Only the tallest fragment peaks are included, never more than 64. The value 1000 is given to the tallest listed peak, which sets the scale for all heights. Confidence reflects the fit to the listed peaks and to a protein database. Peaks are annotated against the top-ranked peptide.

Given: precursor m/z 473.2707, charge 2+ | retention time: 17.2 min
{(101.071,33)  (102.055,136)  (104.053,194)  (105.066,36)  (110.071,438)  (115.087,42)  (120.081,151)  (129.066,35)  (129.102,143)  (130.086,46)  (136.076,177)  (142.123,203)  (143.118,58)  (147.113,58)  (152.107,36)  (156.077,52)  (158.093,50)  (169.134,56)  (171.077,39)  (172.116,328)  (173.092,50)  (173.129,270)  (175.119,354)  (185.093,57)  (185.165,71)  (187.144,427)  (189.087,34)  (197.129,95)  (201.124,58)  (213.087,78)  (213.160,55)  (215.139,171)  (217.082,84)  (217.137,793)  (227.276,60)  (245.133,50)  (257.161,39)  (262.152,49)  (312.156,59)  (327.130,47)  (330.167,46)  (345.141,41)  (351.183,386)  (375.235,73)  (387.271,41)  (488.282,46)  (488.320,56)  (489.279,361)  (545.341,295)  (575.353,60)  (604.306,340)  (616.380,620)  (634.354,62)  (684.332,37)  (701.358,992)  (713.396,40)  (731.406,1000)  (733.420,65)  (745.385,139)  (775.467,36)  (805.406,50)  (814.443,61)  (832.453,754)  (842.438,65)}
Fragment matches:
ion	m/z
y7	731.406
y8	832.453
y6	616.380
a2	187.144
y1	175.119
y5	545.341
b2	215.139
b2-H2O	197.129
y8-H2O	814.443
b3-H2O	312.156
y4	488.320
y1-NH3	158.093
b3	330.167
y3	387.271
int(TDAG)	345.141
y7-H2O	713.396
y2-NH3	257.161
Sequence: ITDAGTLVR
Confidence: high, 99%
Precursor mass error: -2.4 ppm | Matched intensity: 38% | Backbone bonds with an ion: 7 of 8 | Termini: one end was not made by the enzyme | Residues whose order the peaks leave open: L7-V8

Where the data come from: For digestion, trypsin was used. Fragmentation method: HCD.